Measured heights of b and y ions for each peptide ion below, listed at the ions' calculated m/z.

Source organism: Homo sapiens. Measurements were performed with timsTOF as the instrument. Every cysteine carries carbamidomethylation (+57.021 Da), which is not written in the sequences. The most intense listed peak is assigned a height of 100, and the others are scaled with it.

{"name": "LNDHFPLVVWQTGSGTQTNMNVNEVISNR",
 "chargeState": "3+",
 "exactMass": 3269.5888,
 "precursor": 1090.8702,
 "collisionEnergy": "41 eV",
 "mzs": [289.162, 376.194, 480.220, 489.278, 588.346, 611.324, 627.289, 695.841, 717.389, 724.341, 725.878, 754.388, 797.904, 831.432, 837.425, 838.905, 876.939, 882.421, 930.500, 936.494, 940.968, 991.492, 1025.484, 1035.562, 1044.543, 1114.034, 1118.524, 1171.055, 1175.584, 1220.589, 1221.641, 1289.627, 1342.132, 1390.674, 1448.208, 1450.748, 1491.724],
 "intensities": [50, 100, 58, 39, 41, 40, 38, 46, 40, 15, 33, 31, 40, 33, 43, 39, 36, 42, 30, 31, 44, 73, 73, 53, 27, 75, 22, 7, 13, 30, 10, 5, 59, 42, 60, 26, 61],
 "assignment": ["y2", "y3", "b4", "y4", "y5", "b10²⁺", "b5", "y12²⁺", "y6", "b6", "b12²⁺", "b13²⁺", "b14²⁺", "y7", "b7", "y15²⁺", "b16²⁺", "y16²⁺", "y8", "b8", "b17²⁺", "b18²⁺", "y19²⁺", "b9", "y9", "b20²⁺", "y20²⁺", "b21²⁺", "y10", "b22²⁺", "b10", "y11", "b24²⁺", "y12", "b26²⁺", "b12", "b27²⁺"]}

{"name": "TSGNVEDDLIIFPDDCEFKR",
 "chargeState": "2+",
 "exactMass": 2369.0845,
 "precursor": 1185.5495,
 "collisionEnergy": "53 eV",
 "mzs": [360.151, 459.220, 579.325, 703.289, 818.316, 854.383, 931.400, 1044.484, 1066.462, 1213.531, 1304.637, 1326.615],
 "intensities": [95, 52, 70, 53, 49, 44, 49, 28, 55, 100, 75, 38],
 "assignment": ["b4", "b5", "y4", "b7", "b8", "y6", "b9", "b10", "y8", "y9", "b12", "y10"]}

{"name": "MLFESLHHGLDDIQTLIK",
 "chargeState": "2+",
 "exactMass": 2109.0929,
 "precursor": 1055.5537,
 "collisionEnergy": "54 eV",
 "mzs": [392.200, 608.275, 715.471, 830.498, 858.418, 1115.631, 1252.690, 1389.749, 1395.636],
 "intensities": [80, 96, 100, 74, 78, 61, 67, 59, 61],
 "assignment": ["b3", "b5", "y6", "y7", "b7", "y10", "y11", "y12", "b12"]}

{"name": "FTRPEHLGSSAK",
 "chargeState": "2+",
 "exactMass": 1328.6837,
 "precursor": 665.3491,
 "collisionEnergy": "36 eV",
 "mzs": [305.182, 405.224, 449.235, 502.277, 631.320, 699.378, 768.379, 881.463, 925.474, 938.484, 1025.516, 1112.548, 1183.585],
 "intensities": [100, 71, 85, 92, 50, 74, 24, 37, 87, 44, 28, 50, 45],
 "assignment": ["y3", "b3", "y5", "b4", "b5", "y7", "b6", "b7", "y9", "b8", "b9", "b10", "b11"]}